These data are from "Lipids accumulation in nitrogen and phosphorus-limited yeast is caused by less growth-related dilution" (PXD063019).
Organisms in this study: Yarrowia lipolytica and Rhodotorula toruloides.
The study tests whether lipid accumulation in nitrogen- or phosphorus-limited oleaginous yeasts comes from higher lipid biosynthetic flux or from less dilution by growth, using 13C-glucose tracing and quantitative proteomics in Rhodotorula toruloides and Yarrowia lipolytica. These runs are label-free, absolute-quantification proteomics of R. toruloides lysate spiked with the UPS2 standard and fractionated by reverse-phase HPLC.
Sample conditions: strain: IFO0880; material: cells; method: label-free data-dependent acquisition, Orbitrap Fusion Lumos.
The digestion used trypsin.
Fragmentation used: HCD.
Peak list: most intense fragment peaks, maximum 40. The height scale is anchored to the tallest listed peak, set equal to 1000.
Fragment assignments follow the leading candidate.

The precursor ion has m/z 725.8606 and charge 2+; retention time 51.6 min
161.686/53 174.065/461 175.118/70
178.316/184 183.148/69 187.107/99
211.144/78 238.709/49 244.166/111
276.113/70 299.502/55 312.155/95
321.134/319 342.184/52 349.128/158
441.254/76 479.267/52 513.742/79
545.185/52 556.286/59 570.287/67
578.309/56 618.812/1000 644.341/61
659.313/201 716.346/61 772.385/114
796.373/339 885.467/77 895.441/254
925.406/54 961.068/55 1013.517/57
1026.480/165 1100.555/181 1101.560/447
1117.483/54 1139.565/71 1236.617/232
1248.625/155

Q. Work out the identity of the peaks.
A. {"y1": 175.118, "int. PL-CO": 183.148, "a2": 187.107, "int. PL": 211.144, "b3": 312.155, "int. PLM": 342.184, "int. VPLM": 441.254, "y8^2": 513.742, "y9^2": 570.287, "int. PLMVH": 578.309, "y10^2": 618.812, "y5": 659.313, "y6": 796.373, "y7": 895.441, "y8": 1026.480, "y9": 1139.565, "y10": 1236.617}

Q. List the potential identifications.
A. DVPLMVHGTYYR (99%)

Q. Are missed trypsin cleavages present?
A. Missed cleavages: none.

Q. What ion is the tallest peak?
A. The peak at m/z 618.812 is the ion y10^2, which here means the last 10 residues (PLMVHGTYYR), charge 2+.